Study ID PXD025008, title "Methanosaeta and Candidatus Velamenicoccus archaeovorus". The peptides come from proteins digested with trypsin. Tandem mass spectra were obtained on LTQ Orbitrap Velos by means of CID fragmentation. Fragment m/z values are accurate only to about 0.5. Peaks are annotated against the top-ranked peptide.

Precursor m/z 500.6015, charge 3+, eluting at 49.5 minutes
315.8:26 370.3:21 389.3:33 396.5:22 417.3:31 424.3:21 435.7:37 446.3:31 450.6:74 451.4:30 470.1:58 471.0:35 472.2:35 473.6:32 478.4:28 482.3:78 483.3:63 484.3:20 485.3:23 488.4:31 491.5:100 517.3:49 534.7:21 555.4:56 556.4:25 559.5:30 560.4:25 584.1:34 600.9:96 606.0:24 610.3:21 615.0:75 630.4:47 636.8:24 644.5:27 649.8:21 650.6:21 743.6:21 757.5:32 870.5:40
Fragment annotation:
y3: 389.3
y4: 517.3
y5: 630.4
y5++: 315.8
y6: 743.6
y8++: 472.2
y11++: 615.0
b8: 757.5
b9: 870.5
b9++: 435.7
b8-H2O++: 370.3
b12++ or y11-H2O++: 606.0
Candidate: AAEPGMTVIIQVDR
Match confidence: 0.90
Other possibilities: none
Mods: none; Calculated mass: 1498.7814 Da; Mass error: +0.9 ppm; Intensity explained: 29%; Cleavages seen: 6 of 13; Order taken from the database: A1-E3, P4-M6, T7-V8, V12-R14